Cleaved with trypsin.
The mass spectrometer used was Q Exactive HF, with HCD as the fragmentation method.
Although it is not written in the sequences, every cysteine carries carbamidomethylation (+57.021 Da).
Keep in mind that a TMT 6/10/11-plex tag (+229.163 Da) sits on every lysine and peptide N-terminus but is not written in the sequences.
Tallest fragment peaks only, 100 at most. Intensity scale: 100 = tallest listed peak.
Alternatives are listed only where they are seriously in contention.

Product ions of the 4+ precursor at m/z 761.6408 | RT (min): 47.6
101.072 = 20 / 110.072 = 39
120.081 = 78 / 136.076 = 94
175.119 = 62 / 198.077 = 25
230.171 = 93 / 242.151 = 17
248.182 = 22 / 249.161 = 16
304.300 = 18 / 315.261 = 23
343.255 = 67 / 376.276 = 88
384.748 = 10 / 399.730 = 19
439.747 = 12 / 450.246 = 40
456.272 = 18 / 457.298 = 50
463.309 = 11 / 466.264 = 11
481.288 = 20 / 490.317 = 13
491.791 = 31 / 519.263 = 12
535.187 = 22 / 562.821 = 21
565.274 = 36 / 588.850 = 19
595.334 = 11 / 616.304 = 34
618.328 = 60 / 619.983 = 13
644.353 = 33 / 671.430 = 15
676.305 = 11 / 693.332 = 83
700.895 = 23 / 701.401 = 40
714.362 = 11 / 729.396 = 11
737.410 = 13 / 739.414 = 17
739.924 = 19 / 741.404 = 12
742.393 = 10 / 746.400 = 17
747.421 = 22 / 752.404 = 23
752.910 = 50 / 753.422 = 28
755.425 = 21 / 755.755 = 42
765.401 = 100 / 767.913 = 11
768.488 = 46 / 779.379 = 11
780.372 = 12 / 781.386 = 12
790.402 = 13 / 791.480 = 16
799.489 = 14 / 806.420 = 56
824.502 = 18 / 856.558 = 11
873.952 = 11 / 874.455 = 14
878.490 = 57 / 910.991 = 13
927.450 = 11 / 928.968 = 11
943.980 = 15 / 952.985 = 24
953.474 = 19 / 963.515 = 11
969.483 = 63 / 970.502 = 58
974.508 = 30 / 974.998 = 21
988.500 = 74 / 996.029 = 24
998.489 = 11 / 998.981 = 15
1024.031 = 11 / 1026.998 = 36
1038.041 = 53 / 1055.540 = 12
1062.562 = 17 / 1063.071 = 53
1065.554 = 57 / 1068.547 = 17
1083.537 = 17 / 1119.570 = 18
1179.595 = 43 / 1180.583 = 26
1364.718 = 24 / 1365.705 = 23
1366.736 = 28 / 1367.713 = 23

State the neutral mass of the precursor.
It is 3042.534 Da, since (m/z − 1.00728) × 4 gives that value.

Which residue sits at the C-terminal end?
Arginine, written R.

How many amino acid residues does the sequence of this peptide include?
The peptide has 25 residues.

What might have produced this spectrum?
DSSVFILGNTDRPDASAVYLQDFQR
Match confidence: confident, 99%

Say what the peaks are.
[(175.119, "y1"), (450.246, "y3"), (565.274, "y4"), (693.332, "y5"), (806.420, "y6"), (969.483, "y7"), (1068.547, "y8"), (998.489, "y17 2+"), (1026.998, "y18 2+"), (1083.537, "y19 2+"), (519.263, "b3"), (618.328, "b4"), (765.401, "b5"), (878.490, "b6"), (767.913, "b12 2+"), (873.952, "b14 2+"), (952.985, "b16 2+"), (988.500, "b17 2+"), (1038.041, "b18 2+"), (1119.570, "b19 2+"), (676.305, "y5-NH3"), (943.980, "b16-H2O 2+"), (737.410, "a5"), (101.072, "Imm-Q"), (120.081, "Imm-F"), (136.076, "Imm-Y"), (230.171, "cleaved tag"), (874.455, "b14 2+ isotope")]